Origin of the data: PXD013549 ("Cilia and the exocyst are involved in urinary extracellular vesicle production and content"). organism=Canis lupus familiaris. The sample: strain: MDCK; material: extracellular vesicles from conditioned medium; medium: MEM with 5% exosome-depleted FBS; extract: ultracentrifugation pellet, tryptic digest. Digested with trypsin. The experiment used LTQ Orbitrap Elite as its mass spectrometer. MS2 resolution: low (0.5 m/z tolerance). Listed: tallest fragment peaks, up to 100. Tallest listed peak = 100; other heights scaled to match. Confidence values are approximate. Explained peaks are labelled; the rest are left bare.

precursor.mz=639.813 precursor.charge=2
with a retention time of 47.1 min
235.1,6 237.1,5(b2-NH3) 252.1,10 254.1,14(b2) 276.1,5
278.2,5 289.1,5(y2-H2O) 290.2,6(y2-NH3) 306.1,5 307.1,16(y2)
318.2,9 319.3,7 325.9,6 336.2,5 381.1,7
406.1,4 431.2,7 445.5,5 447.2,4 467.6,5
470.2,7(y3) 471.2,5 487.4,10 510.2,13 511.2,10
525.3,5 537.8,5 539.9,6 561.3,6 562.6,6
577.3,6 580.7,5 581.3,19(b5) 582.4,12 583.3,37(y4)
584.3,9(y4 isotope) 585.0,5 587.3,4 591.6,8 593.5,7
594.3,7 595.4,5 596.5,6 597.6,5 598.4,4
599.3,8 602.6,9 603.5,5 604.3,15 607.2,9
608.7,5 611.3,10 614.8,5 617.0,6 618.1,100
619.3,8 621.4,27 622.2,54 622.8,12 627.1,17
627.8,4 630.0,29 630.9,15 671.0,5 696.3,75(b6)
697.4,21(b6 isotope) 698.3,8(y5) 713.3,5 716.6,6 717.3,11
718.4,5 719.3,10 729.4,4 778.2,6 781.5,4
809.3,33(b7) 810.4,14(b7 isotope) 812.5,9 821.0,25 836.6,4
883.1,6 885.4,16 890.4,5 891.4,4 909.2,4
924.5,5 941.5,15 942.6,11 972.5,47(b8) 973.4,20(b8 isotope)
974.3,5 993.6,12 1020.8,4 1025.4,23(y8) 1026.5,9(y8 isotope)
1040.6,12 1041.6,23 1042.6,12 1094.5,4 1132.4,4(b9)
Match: PRPTEDLYC(cam)K, near certain
Calculated mass: 1277.6074 Da
Explained intensity: 32%
Observed mass: 1277.611 Da
Termini: one end was not made by the enzyme
Order taken from the database: P1-R2, P3-E5